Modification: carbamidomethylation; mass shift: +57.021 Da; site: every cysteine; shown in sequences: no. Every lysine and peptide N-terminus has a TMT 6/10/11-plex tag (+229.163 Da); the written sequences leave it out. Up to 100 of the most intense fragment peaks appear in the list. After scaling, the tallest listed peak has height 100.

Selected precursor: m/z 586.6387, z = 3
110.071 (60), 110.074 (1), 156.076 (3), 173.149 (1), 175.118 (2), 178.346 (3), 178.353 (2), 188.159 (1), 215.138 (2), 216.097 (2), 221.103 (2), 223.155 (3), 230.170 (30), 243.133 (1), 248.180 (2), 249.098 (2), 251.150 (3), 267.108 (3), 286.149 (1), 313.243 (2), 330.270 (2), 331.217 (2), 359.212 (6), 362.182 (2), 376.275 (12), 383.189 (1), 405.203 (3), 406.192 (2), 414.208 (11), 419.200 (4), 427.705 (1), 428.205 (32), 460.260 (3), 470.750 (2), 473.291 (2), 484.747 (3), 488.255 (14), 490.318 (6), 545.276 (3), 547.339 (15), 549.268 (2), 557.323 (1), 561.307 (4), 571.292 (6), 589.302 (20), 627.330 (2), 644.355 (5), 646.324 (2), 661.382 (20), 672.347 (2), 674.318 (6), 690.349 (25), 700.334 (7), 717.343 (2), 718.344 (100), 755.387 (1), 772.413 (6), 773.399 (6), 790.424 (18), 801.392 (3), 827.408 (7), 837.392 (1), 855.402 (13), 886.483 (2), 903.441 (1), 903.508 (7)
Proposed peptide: EETEHLENGNK
Chance of being right: 0.99
Molecular formula: C68[13C]8H122N18[15N]2O27
Mass error: -3.1 ppm
Backbone bonds with an ion: 10 of 10
From protein: Erbin (ERBIN, Q96RT1)
Position in protein: 802-812
Organism: Homo sapiens
Neutral mass: 1756.894 Da
Stretches of unproven order: none
Peak identities: y1 (376.275); y2 (490.318); y3 (547.339); y4 (661.382); y5 (790.424); y6 (903.508); b1 (359.212); b2 (488.255); b3 (589.302); b4 (718.344); b5 (855.402); b5(2+) (428.205); b6(2+) (484.747); b7(2+) (549.268); y2-NH3 (473.291); y4-NH3 (644.355); y5-H2O (772.413); y5-NH3 (773.399); y6-NH3 (886.483); b3-H2O (571.292); b4-H2O (700.334); b5-H2O (837.392); b5-H2O(2+) (419.200); a1 (331.217); a2 (460.260); a3 (561.307); a4 (690.349); a5 (827.408); internal LE-CO (215.138); internal HL-CO (223.155); internal LE (243.133); internal EH-H2O (249.098); internal HL (251.150); internal EH (267.108); immonium H (110.071); whole tag (230.170)

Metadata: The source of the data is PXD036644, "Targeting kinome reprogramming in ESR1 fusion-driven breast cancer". The study's record names Homo sapiens and Mus musculus. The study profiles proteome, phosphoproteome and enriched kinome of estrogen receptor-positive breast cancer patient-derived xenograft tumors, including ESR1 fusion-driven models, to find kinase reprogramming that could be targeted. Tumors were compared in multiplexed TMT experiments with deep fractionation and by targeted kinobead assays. Recorded for this sample: material: patient-derived xenograft tumor; clinical group: ER-positive breast cancer; fraction: 04. Proteins were proteolysed with trypsin. Spectra from LTQ Orbitrap, fragmentation method HCD.